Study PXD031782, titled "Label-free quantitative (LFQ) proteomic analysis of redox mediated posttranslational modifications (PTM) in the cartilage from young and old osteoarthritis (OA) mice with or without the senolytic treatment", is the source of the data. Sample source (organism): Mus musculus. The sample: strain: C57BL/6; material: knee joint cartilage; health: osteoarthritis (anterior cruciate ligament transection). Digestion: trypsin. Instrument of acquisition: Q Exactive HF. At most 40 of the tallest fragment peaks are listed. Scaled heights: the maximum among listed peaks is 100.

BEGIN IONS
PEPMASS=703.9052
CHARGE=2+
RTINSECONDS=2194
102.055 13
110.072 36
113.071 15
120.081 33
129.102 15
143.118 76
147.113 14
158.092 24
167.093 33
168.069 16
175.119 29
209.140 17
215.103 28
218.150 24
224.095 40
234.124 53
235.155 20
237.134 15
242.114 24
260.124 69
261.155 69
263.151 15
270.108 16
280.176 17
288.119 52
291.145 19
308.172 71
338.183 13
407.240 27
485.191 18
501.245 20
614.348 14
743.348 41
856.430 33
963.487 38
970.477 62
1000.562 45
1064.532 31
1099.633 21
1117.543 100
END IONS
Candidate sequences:
1. IH[+57.0215]VLEAQDLIAK - 30%
2. [+57.0215]-IHVLEAQDLIAK - 10%
These differ only in where the modification sits.
Precursor neutral mass: 1405.796 Da
Assigned peaks (top candidate): y1 at 147.113; y2 at 218.150; y9 at 1000.562; y10 at 1099.633; b2 at 308.172; b3 at 407.240; b8 at 963.487; y1-H2O at 129.102; a2 at 280.176; imm(E) at 102.055; imm(H) at 110.072